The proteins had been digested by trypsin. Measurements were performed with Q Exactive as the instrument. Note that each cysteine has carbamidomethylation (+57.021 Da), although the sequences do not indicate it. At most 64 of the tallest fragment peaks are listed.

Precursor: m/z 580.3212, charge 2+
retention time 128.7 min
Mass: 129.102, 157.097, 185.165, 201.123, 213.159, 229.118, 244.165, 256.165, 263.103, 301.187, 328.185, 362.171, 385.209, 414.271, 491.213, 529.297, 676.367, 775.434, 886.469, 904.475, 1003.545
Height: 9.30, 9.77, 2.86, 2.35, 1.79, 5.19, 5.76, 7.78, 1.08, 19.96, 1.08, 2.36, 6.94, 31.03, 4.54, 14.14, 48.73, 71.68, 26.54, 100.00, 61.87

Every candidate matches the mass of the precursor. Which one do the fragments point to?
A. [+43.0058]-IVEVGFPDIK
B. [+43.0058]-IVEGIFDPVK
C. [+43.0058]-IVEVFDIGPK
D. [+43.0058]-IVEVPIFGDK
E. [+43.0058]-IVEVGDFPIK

The answer is C. A count of matched b and y ions gives 7 for A, 6 for B, 11 for C, 7 for D and 7 for E.

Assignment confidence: 0.85
Peak identities: a1 129.102, b1 157.097, VE-CO internal 201.123, VE internal 229.118, y2 244.165, b2 256.165, FD internal 263.103, y3 301.187, VEV internal 328.185, VFD internal 362.171, b3 385.209, y4 414.271, EVFD internal 491.213, y5 529.297, y6 676.367, y7 775.434, y8-H2O 886.469, y8 904.475, y9 1003.545